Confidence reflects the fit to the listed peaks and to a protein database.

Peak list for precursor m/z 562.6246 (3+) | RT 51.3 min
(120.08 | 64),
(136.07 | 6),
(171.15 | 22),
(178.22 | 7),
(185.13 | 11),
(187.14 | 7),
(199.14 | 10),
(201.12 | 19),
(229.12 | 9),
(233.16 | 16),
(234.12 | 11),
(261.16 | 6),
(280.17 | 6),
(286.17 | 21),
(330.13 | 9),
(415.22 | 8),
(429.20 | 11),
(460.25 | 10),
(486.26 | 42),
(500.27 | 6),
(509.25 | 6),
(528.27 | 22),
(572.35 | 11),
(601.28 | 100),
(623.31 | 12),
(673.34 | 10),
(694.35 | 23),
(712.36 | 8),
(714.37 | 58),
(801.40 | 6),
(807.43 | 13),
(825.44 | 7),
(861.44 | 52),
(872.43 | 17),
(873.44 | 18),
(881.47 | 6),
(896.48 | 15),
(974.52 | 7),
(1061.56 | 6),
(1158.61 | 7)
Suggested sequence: VVEEAPSIFLDAETR[+10.0083]
Probability correct: 99%
Elemental formula: C68[13C]6H118N14[15N]4O26
Calculated monoisotopic mass: 1684.8547 Da
Mass error: -1.6 ppm
Explained intensity: 79%
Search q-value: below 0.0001
From protein: Propionyl-CoA carboxylase alpha chain, mitochondrial (PCCA, P05165)
Organism: Homo sapiens
What each peak is: 185.13 [y1+ +R[+10.0083]]; 286.17 [y2+ +T]; 415.22 [y3+ +E]; 486.26 [y4+ +A]; 601.28 [y5+ +D]; 714.37 [y6+ +L]; 861.44 [y7+ +F]; 974.52 [y8+ +I]; 1061.56 [y9+ +S]; 1158.61 [y10+ +P]; 199.14 [b2+ +VV]; 528.27 [b5+ +EEA]; 712.36 [b7+ +PS]; 825.44 [b8+ +I]; 694.35 [b7-H2O+]; 807.43 [b8-H2O+]; 171.15 [a2+]; 500.27 [a5+]; 201.12 [int(SI)]; 229.12 [int(VE)]; 233.16 [int(IF-CO)]; 261.16 [int(IF)]; 330.13 [int(EEA)]; 429.20 [int(VEEA)]; 120.08 [F immonium]

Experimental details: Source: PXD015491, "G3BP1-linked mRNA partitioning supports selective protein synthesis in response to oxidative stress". Taxon: Homo sapiens. Sample details: strain: PC-3; material: cells; extract: streptavidin pull-down of APEX-biotinylated proteins; silac mix: light empty-vector APEX control and heavy APEX-G3BP1. Digestion of the proteins employed trypsin. For these measurements the instrument was Orbitrap Fusion Lumos and fragmentation was done by HCD.